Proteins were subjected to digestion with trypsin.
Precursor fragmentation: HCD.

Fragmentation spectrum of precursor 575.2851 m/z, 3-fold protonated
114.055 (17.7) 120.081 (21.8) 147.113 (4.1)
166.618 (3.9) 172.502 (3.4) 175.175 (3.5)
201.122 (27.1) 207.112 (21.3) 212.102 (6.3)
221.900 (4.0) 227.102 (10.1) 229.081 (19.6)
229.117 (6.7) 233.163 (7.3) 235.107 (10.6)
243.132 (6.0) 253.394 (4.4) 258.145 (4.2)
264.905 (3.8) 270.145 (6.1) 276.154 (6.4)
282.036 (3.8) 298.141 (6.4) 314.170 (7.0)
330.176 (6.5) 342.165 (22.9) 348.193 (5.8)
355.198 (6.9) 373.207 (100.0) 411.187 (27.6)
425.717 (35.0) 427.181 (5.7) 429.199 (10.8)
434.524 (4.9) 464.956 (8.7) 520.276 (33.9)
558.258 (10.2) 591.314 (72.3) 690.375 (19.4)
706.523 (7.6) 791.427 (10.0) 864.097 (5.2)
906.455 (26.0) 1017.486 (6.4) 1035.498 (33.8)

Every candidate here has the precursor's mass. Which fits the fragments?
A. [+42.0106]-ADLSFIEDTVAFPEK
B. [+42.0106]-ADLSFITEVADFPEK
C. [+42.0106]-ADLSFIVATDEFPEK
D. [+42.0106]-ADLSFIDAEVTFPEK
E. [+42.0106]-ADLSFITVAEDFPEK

A; [+42.0106]-ADLSFIEDTVAFPEK.

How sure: firm
Peak identities:
mz,ion
373.207,y3
591.314,y5
520.276,y4
1035.498,y9
411.187,b4-H2O
201.122,int. LS
906.455,y8
342.165,b3
120.081,imm. F
207.112,int. SF-CO
229.081,b2
690.375,y6
114.055,b1
429.199,b4
235.107,int. SF
558.258,b5-H2O
227.102,int. PE
791.427,y7
314.170,a3
355.198,y3-H2O
229.117,int. DL
1017.486,y9-H2O
276.154,y2
243.132,int. IE
348.193,int. LSF
258.145,y2-H2O
147.113,y1